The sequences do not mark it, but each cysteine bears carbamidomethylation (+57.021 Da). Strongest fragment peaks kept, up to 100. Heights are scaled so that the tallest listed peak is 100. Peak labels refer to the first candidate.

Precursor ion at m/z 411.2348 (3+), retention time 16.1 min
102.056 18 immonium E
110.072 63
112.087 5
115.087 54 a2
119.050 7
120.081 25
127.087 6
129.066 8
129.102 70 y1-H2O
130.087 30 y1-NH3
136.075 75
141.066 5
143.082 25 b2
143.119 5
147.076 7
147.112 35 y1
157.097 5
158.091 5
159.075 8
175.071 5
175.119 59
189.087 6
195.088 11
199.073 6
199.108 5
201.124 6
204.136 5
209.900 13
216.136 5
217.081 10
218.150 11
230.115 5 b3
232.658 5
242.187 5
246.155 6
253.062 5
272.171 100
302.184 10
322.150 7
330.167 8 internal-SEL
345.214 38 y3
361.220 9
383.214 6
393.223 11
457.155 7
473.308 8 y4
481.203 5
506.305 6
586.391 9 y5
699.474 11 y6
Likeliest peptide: AASSSELLKPTK
Assignment confidence: 0.99
Mods: none
Molecular formula: C53H94N14O19
Error: +0.5 ppm
Explained intensity: 36%
Backbone bonds with an ion: 7 of 11
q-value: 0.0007
Protein match: Hyaluronan/mRNA-binding protein domain-containing protein (PHATRDRAFT_40626, B7GBL5)
Residues: 135-146
Neutral mass: 1230.683 Da
Order not fixed by the main ion series: S4-E6, P10-T11

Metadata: Taxonomy: Phaeodactylum tricornutum. Recorded for this sample: strain: Pt1 CCMP2561; material: cells; time: 7 days. For digestion, trypsin was used. Tandem mass spectra were obtained on Q Exactive HF by means of HCD fragmentation.